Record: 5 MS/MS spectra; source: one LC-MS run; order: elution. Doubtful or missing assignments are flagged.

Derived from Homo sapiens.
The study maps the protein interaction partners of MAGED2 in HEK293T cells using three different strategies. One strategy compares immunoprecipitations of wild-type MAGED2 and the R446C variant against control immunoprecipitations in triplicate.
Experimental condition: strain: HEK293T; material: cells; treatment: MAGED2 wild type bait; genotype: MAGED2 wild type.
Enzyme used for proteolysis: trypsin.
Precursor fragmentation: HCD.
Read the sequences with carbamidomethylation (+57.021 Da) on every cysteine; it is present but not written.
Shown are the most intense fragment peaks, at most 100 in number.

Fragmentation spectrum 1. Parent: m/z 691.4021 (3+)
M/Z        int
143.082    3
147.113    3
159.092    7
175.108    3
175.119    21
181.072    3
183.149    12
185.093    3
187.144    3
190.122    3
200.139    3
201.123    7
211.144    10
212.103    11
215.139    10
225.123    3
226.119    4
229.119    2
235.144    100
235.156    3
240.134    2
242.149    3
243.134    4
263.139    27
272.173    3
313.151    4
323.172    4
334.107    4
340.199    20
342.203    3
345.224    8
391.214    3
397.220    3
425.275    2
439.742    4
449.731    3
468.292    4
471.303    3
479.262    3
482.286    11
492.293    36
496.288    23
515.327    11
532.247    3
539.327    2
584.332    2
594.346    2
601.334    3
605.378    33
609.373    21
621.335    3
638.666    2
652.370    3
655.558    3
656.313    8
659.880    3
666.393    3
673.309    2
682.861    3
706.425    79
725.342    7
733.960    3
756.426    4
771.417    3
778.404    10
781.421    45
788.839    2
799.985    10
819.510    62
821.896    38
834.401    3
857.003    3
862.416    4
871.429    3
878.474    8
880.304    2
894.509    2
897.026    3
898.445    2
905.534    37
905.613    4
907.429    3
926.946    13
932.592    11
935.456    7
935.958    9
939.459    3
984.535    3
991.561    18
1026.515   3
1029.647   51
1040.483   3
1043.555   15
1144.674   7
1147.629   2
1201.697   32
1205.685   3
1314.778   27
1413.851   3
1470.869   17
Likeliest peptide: YVPNKGVIGDPLLTLFVAR 0.99
Matched peaks: 235.144 [a2] | 706.425 [y6] | 819.510 [y7] | 1029.647 [y9] | 905.534 [y17^2+] | 492.293 [y4] | 605.378 [y5] | 1201.697 [y11] | 263.139 [b2] | 1314.778 [y12] | 496.288 [internal PNKGV] | 609.373 [internal PNKGVI] | 175.119 [y1] | 340.199 [internal PNK] | 1470.869 [y14] | 1043.555 [b10] | 183.149 [internal PL-CO] | 212.103 [internal PN] | 515.327 [y9^2+] | 932.592 [y8] | 799.985 [y15^2+] | 215.139 [internal LT] | 211.144 [internal PL] | 345.224 [y3] | 1144.674 [y10] | 1413.851 [y13] | 187.144 [internal LT-CO] | 897.026 [y17-NH3^2+] | 857.003 [y16^2+] | 397.220 [internal PNKG] | 425.275 [internal PLLT]

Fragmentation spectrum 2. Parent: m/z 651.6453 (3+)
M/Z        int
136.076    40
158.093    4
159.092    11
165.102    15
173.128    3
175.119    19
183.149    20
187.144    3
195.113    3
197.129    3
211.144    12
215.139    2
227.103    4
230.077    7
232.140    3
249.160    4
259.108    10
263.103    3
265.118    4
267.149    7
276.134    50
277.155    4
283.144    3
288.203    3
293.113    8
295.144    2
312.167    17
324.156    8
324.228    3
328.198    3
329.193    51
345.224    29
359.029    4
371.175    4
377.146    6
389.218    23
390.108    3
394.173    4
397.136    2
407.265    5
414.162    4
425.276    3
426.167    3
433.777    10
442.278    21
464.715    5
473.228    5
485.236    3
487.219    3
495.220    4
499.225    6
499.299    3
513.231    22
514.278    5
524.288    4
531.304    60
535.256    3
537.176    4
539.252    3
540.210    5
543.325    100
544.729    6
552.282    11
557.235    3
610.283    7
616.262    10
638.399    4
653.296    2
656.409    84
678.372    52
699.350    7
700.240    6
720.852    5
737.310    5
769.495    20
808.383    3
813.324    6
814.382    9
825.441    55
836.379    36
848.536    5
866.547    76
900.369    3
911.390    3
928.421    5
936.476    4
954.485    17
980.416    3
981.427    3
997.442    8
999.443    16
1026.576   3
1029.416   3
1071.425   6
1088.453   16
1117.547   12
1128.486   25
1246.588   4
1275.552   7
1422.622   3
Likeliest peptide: VPNSN(deam)PPEYEFFWGLR 0.55; or VPN(deam)SNPPEYEFFWGLR 0.45
The peaks do not settle the modification site.
Matched peaks (top candidate): 531.304 [y4] | 825.441 [y6] | 678.372 [y5] | 136.076 [Y immonium] | 836.379 [b8] | 345.224 [y3] | 1128.486 [b10] | 513.231 [b5] | 175.119 [y1] | 954.485 [y7] | 999.443 [b9] | 1117.547 [y8] | 159.092 [W immonium] | 616.262 [internal PPEYE] | 324.156 [internal PPE] | 610.283 [b6] | 1275.552 [b11] | 720.852 [y11^2+] | 514.278 [y4-NH3] | 414.162 [internal PNSN(deam)] | 936.476 [y7-H2O] | 495.220 [b5-H2O] | 158.093 [y1-NH3] | 1246.588 [y9] | 288.203 [y2] | 981.427 [b9-H2O] | 487.219 [internal PPEY] | 485.236 [a5] | 808.383 [a8] | 328.198 [y3-NH3] | 197.129 [b2] | 1422.622 [b12]

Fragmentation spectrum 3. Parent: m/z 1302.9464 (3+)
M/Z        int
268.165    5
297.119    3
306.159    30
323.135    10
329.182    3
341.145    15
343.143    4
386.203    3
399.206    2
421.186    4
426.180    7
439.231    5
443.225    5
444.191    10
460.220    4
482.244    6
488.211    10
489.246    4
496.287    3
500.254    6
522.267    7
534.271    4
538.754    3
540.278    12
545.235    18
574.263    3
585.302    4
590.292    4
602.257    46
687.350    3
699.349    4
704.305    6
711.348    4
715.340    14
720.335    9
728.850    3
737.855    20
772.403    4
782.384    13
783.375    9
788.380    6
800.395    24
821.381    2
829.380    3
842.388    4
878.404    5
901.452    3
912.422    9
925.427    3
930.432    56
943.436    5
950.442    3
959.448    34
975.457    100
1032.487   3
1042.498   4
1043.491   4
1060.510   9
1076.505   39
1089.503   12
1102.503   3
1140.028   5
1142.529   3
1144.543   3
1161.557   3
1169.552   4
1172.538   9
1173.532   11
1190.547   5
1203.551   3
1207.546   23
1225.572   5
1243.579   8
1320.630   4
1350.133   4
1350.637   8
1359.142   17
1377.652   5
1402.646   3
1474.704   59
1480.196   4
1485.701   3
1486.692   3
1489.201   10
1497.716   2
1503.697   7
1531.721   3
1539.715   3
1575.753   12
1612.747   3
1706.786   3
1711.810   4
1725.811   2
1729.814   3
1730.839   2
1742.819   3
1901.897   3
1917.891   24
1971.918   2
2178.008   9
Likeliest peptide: (pyro)-QTQFGGLNTPYPGGLNTPYPGGMTPGLMTPGTGELDMR 0.99
Matched peaks: 975.457 [y9] | 1474.704 [y14] | 930.432 [b9] | 602.257 [b6] | 1076.505 [y10] | 959.448 [y19^2+] | 306.159 [y2] | 1917.891 [y19] | 1207.546 [y11] | 737.855 [y14^2+] | 545.235 [b5] | 1359.142 [y27^2+] | 341.145 [b3] | 715.340 [b7] | 540.278 [internal PGGLNT] | 1089.503 [y21^2+] | 1575.753 [y15] | 1173.532 [b11-NH3] | 1489.201 [y29^2+] | 444.191 [internal PGGMT] | 488.211 [b4] | 323.135 [b3-H2O] | 2178.008 [y21] | 720.335 [y6] | 912.422 [b9-H2O] | 1172.538 [b11-H2O] | 1350.637 [y27-NH3^2+] | 788.380 [y15^2+] | 500.254 [internal PGLMT] | 1377.652 [y13] | 1140.028 [y22^2+] | 268.165 [internal PGL] | 439.231 [internal PGGLN] | 878.404 [y8] | 1190.547 [b11] | 1350.133 [y27-H2O^2+] | 460.220 [a4] | 1480.196 [y29-H2O^2+] | 421.186 [y3] | 1711.810 [b17-H2O] | 534.271 [y4] | 1320.630 [y12] | 585.302 [internal PYPGGL] | 343.143 [internal PGGM] | 386.203 [internal GLNT] | 950.442 [y19-H2O^2+] | 538.754 [y10^2+] | 687.350 [a7] | 1729.814 [b17] | 329.182 [internal LNT] | 574.263 [a6] | 829.380 [b8] | 728.850 [y14-H2O^2+] | 1539.715 [y30^2+] | 1706.786 [y16] | 821.381 [y7] | 399.206 [internal PGLM] | 1971.918 [b19-H2O]

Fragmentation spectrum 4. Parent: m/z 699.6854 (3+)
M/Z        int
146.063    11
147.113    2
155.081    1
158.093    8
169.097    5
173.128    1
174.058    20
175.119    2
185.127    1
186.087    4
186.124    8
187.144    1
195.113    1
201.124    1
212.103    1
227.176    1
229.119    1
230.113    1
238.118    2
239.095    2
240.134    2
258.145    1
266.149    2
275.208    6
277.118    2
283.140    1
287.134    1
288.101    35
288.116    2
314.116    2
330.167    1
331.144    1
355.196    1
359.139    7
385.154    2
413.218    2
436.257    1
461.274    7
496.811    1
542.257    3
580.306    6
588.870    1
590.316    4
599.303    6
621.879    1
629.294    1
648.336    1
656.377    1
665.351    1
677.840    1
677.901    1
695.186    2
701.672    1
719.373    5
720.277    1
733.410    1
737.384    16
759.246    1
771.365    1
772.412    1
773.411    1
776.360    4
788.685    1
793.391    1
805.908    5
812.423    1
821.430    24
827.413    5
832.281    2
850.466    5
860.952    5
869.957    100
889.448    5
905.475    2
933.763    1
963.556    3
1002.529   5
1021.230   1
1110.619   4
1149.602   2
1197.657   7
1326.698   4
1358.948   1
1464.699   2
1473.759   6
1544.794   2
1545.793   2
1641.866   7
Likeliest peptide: (ac)-MNAPPAFESFLLFEGEKK 0.99
Matched peaks: 869.957 [y15^2+] | 288.101 [b2] | 821.430 [y14^2+] | 174.058 [b1] | 737.384 [y6] | 146.063 [a1] | 158.093 [internal NA-CO] | 1197.657 [y10] | 359.139 [b3] | 1641.866 [y14] | 461.274 [y4] | 580.306 [y15^3+] | 1473.759 [y12] | 275.208 [y2] | 860.952 [y15-H2O^2+] | 719.373 [y6-H2O] | 850.466 [y7] | 169.097 [internal AP] | 1326.698 [y11] | 1110.619 [y9] | 590.316 [y5] | 186.087 [internal NA] | 963.556 [y8] | 147.113 [y1] | 240.134 [internal EK-H2O] | 1545.793 [y13 M+1] | 413.218 [internal PPAF] | 905.475 [y16^2+] | 266.149 [internal APP] | 1544.794 [y13] | 277.118 [internal FE] | 227.176 [internal LL] | 629.294 [internal PPAFES] | 331.144 [a3] | 812.423 [y14-H2O^2+] | 258.145 [internal EK] | 283.140 [internal NAP] | 195.113 [internal PP]

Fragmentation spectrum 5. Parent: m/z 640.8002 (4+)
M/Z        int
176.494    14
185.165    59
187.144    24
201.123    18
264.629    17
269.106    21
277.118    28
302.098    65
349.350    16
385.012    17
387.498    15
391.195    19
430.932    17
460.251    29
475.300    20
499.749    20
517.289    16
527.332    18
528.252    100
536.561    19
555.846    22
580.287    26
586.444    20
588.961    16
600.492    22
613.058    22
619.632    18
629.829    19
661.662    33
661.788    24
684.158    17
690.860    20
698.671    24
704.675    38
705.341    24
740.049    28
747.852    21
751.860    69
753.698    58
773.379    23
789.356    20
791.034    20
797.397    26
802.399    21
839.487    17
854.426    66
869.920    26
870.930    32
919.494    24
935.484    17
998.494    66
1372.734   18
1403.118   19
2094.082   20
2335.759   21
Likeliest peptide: N(deam)GEFELMHVDEFIDELLHSER 0.90
Matched peaks: 528.252 [y4] | 751.860 [y12^2+] | 998.494 [y8] | 302.098 [b3] | 753.698 [y18^3+] | 704.675 [y17^3+] | 661.662 [y16^3+] | 580.287 [y14^3+] | 869.920 [y14^2+] | 499.749 [y8^2+] | 629.829 [y10^2+] | 391.195 [y3] | 264.629 [y4^2+]